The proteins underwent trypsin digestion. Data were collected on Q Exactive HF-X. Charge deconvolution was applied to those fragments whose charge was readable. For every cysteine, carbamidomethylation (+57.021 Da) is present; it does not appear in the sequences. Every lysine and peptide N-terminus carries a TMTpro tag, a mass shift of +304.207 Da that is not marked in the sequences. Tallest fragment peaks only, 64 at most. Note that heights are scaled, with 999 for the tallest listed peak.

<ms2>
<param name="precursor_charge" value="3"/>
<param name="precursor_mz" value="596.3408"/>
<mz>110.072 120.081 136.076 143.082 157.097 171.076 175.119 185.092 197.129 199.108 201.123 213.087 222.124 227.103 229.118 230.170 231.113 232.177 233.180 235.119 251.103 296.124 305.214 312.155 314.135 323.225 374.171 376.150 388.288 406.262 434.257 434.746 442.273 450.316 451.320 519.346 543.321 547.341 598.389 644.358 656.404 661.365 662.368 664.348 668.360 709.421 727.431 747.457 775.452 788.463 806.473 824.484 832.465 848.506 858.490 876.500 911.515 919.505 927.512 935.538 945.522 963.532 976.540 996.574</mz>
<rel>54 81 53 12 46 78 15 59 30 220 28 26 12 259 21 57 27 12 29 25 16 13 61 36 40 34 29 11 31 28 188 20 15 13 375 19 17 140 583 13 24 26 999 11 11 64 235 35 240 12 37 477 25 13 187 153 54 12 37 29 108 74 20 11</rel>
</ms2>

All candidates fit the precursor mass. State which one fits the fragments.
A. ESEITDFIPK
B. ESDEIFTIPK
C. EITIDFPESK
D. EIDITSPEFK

EIDITSPEFK, labeled D.

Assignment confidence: confident
Marked peaks: 451.320 [y1], 598.389 [y2], 727.431 [y3], 824.484 [y4], 911.515 [y5], 434.257 [b1], 547.341 [b2], 662.368 [b3], 775.452 [b4], 876.500 [b5], 963.532 [b6], 709.421 [y3-H2O], 806.473 [y4-H2O], 644.358 [b3-H2O], 858.490 [b5-H2O], 945.522 [b6-H2O], 406.262 [a1], 519.346 [a2], 747.457 [a4], 848.506 [a5], 935.538 [a6], 157.097 [SP-CO internal], 185.092 [SP internal], 199.108 [PE-CO internal], 201.123 [ID-CO internal], 227.103 [PE internal], 229.118 [ID internal], 296.124 [SPE-H2O internal], 314.135 [SPE internal], 374.171 [PEF internal], 120.081 [immonium F], 305.214 [intact tag]